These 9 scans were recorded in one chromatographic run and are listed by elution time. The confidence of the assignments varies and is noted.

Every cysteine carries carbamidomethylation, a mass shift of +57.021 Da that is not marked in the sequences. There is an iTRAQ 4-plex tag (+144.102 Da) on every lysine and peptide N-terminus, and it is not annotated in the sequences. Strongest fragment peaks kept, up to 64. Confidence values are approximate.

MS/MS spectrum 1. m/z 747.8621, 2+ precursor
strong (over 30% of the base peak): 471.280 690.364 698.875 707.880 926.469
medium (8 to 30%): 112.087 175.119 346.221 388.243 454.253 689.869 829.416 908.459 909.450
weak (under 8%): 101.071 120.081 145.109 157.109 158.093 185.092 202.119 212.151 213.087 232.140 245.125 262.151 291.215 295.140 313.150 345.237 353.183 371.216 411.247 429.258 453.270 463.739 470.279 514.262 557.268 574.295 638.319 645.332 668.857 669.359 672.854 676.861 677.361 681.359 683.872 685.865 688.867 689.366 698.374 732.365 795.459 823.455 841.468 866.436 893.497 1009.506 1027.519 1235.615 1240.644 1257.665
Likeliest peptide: SRT[+79.9663]PPSAPSQSR
ID confidence: high, 99%
Precursor error: -0.9 ppm; Bonds covered: 9 of 11
Explained peaks: y1+ 175.119, y2+ 262.151, y5+ 574.295, y6+ 645.332, y7+ 732.365, y8+ 829.416, y9+ 926.469, y9++ 463.739, b1+ 232.140, b2+ 388.243, y1-H2O+ 157.109, y1-NH3+ 158.093, y2-NH3+ 245.125, y5-NH3+ 557.268, y9-H2O+ 908.459, y9-NH3+ 909.450, y10-H3PO4+ 1009.506, b2-NH3+ 371.216, b3-H3PO4+ 471.280, b7-H3PO4+ 823.455, p-H3PO4++ 698.875, int. PS 185.092, int. PSQ-H2O 295.140, int. PSQ 313.150, int. PPSA 353.183, immonium Q 101.071, immonium R-NH3 112.087, intact tag 145.109

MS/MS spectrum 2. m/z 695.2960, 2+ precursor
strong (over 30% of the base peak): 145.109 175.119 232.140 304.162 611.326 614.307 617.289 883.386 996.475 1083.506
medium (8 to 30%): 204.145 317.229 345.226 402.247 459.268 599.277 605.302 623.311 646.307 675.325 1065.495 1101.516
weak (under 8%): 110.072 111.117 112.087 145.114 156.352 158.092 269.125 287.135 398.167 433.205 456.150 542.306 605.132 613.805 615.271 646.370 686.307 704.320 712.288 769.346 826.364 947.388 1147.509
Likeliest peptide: SLGGM[+15.9949]S[+79.9663]PSEER
ID confidence: high, 98%
Precursor error: +0.7 ppm; Bonds covered: 8 of 10
Explained peaks: y1+ 175.119, y2+ 304.162, y3+ 433.205, y5+ 617.289, b1+ 232.140, b2+ 345.226, b3+ 402.247, b4+ 459.268, y1-NH3+ 158.092, y2-NH3+ 287.135, y5-H2O+ 599.277, y6-H3PO4+ 686.307, y9-H3PO4+ 947.388, b5-CH4SO+ 542.306, b6-H3PO4+ 675.325, a1+ 204.145, a2+ 317.229, p-H3PO4++ 646.307, immonium R-NH3 112.087, intact tag 145.109

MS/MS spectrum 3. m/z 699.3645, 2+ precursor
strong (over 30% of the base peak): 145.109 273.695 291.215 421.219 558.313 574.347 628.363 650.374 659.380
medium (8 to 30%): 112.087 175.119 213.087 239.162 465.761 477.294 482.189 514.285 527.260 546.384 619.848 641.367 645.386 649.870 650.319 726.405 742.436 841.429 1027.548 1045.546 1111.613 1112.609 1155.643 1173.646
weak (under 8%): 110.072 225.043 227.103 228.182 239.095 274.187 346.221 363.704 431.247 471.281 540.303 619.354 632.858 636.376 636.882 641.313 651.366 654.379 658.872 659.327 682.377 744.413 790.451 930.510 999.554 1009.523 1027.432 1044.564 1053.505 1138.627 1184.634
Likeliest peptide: S[+79.9663]RTSPAPWK
ID confidence: low, 60%
Competing matches: SRTS[+79.9663]PAPWK (very low, 25%); SRT[+79.9663]SPAPWK (very low, 15%)
Explained peaks (first sequence): y1+ 291.215, y2+ 477.294, y3+ 574.347, y4+ 645.386, y5+ 742.436, y7+ 930.510, y7++ 465.761, y1-NH3+ 274.187, y4-NH3+ 628.363, b3-H3PO4+ 471.281, b4-H3PO4+ 558.313, b6-H3PO4+ 726.405, b6-H3PO4++ 363.704, b8-H3PO4+ 1009.523, p-H3PO4++ 650.374, immonium R-NH3 112.087, intact tag 145.109

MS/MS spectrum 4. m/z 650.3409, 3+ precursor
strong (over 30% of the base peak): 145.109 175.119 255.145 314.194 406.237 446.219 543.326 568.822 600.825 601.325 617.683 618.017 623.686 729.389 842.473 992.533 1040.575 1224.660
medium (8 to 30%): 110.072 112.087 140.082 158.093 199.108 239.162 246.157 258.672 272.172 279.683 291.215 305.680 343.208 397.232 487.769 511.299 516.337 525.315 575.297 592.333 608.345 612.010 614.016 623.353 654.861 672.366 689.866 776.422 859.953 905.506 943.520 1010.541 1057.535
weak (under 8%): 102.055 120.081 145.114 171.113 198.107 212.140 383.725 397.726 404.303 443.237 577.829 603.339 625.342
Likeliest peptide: RTRS[+79.9663]PSPTLGESLAPR
ID confidence: high, 98%
Precursor error: -0.2 ppm; Bonds covered: 11 of 15
Explained peaks: y1+ 175.119, y2+ 272.172, y3+ 343.208, y5+ 543.326, y6+ 672.366, y7+ 729.389, y8+ 842.473, y9+ 943.520, y10+ 1040.575, y12+ 1224.660, b3++ 279.683, y1-NH3+ 158.093, y2-NH3+ 255.145, y5-H2O+ 525.315, b4-H3PO4++ 314.194, b6-H3PO4++ 406.237, b6-H2O++ 446.219, b11-H3PO4++ 654.861, p-H3PO4+++ 617.683, int. LG 171.113, int. PT 199.108, immonium E 102.055, immonium R-NH3 112.087, intact tag 145.109, p-H3PO4+++ isotope 618.017

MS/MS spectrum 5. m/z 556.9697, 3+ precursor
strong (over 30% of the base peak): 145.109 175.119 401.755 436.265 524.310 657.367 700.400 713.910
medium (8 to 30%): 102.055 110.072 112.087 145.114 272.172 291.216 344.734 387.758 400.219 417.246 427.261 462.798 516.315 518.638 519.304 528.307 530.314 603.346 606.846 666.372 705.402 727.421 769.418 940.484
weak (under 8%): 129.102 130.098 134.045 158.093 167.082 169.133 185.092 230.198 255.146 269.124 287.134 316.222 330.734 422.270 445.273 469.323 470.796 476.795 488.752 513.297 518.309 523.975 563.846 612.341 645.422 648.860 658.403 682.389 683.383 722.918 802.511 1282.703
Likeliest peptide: LTKGNS[+79.9663]PSVLER
ID confidence: high, 99%
Precursor error: +1.3 ppm; Bonds covered: 8 of 11
Explained peaks: y1+ 175.119, y3+ 417.246, y4+ 516.315, y5+ 603.346, y6+ 700.400, b3++ 316.222, b4++ 344.734, b5+ 802.511, b5++ 401.755, y1-NH3+ 158.093, y2-NH3+ 287.134, y3-NH3+ 400.219, y6-H2O+ 682.389, y7-H3PO4+ 769.418, y9-H3PO4+ 940.484, y10-H3PO4++ 606.846, y11-H3PO4++ 657.367, b6-H3PO4++ 436.265, b8-H3PO4++ 528.307, a1+ 230.198, p-H3PO4+++ 524.310, int. PS-H2O 167.082, int. PS 185.092, immonium E 102.055, immonium R-NH3 112.087, intact tag 145.109

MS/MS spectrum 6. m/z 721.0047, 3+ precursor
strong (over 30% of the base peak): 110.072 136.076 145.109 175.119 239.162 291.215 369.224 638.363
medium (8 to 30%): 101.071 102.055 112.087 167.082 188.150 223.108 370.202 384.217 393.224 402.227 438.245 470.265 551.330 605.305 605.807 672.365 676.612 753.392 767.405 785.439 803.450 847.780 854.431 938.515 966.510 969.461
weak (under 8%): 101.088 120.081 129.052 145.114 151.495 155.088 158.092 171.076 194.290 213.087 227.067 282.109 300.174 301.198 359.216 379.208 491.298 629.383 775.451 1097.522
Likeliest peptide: RLSQSSYQDSESLS[+79.9663]PPR
ID confidence: high, 98%
Precursor error: -2.2 ppm; Bonds covered: 6 of 16
Explained peaks: y1+ 175.119, y3+ 369.224, b4+ 629.383, b6+ 803.450, b6++ 402.227, b7+ 966.510, b9++ 605.305, y1-NH3+ 158.092, y4-H3PO4+ 438.245, y5-H3PO4+ 551.330, y6-H3PO4+ 638.363, y7-H3PO4+ 767.405, y8-H3PO4+ 854.431, y9-H3PO4+ 969.461, y10-H3PO4+ 1097.522, b6-H2O+ 785.439, b6-H2O++ 393.224, a6+ 775.451, a7+ 938.515, immonium Q 101.071, immonium E 102.055, immonium R-NH3 112.087, immonium Y 136.076, intact tag 145.109, b9++ isotope 605.807

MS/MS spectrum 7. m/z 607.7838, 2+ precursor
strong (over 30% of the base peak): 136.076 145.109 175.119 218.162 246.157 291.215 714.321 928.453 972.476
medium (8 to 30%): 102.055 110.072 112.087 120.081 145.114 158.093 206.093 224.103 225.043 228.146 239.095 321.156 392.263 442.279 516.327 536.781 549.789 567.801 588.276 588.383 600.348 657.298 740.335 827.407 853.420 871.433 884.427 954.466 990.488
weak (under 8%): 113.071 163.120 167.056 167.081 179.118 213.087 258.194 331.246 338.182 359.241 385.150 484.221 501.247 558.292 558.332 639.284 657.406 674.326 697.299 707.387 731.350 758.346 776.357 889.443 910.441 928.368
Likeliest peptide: TIT[+79.9663]SSYYR
ID confidence: low, 50%
Competing matches: TITS[+79.9663]SYYR (low, 45%)
Explained peaks (first sequence): y1+ 175.119, y2+ 338.182, y3+ 501.247, y4+ 588.276, b1+ 246.157, b2+ 359.241, b5+ 714.321, y1-NH3+ 158.093, y2-NH3+ 321.156, y3-NH3+ 484.221, y5-H2O+ 657.298, y6-H3PO4+ 758.346, y7-H3PO4+ 871.433, b3-H3PO4+ 442.279, a1+ 218.162, a2+ 331.246, immonium R-NH3 112.087, immonium Y 136.076, intact tag 145.109

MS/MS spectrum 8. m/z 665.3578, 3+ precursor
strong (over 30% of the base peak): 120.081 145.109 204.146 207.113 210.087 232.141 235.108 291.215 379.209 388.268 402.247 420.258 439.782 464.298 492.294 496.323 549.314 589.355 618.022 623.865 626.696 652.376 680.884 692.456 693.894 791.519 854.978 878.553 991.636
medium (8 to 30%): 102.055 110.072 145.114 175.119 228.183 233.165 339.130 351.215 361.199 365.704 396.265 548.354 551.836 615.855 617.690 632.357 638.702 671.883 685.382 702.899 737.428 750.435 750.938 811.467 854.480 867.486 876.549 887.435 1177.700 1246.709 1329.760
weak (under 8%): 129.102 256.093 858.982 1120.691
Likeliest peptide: SFLGTS[+79.9663]GELSVKEK
ID confidence: fairly high, 90%
Competing matches: SFLGT[+79.9663]SGELSVKEK (very low, 5%)
Precursor error: +0.9 ppm; Bonds covered: 12 of 13
Explained peaks (first sequence): y1+ 291.215, y2+ 420.258, y3+ 692.456, y4+ 791.519, y4++ 396.265, y5+ 878.553, y5++ 439.782, y6+ 991.636, y6++ 496.323, y7+ 1120.691, y8+ 1177.700, y8++ 589.355, b1+ 232.141, b2+ 379.209, b3+ 492.294, b4+ 549.314, y2-H2O+ 402.247, y7-H2O++ 551.836, y9-H3PO4++ 623.865, y11-H3PO4++ 702.899, b2-H2O+ 361.199, b5-H2O+ 632.357, a1+ 204.146, a2+ 351.215, a3+ 464.298, immonium E 102.055, immonium F 120.081, intact tag 145.109

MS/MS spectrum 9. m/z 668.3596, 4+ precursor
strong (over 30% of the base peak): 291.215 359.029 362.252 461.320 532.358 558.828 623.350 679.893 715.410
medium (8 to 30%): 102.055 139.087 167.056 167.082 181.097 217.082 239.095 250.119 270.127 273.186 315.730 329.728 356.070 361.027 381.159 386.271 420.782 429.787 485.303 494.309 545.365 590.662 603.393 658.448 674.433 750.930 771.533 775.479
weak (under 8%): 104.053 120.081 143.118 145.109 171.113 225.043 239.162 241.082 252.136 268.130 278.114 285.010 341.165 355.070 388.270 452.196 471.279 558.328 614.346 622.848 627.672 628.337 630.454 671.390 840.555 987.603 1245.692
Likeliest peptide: KGAILSEEELAAMS[+79.9663]PTAAAVAK
ID confidence: high, 98%
Precursor error: +0.6 ppm; Bonds covered: 17 of 21
Explained peaks: y1+ 291.215, y2+ 362.252, y3+ 461.320, y4+ 532.358, y5+ 603.393, y6+ 674.433, y7+ 775.479, b3+ 545.365, b3++ 273.186, b4+ 658.448, b4++ 329.728, b5+ 771.533, b5++ 386.271, b6++ 429.787, b7+ 987.603, b7++ 494.309, b8++ 558.828, b9+ 1245.692, b9++ 623.350, b10++ 679.893, b11++ 715.410, b12++ 750.930, y9-H3PO4++ 471.279, b6-H2O+ 840.555, b6-H2O++ 420.782, b7-H2O++ 485.303, b9-H2O++ 614.346, a4+ 630.454, int. AV-CO 143.118, int. AV 171.113, int. SE 217.082, immonium E 102.055, immonium M 104.053, intact tag 145.109

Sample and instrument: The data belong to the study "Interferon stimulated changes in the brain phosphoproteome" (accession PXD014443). The sample was taken from Mus musculus. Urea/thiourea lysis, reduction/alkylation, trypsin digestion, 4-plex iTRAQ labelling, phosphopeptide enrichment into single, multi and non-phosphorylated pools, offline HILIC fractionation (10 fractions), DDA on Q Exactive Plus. Experimental condition: material: primary astrocytes; extract: singly phosphorylated peptides; fraction: 2. Digest: trypsin.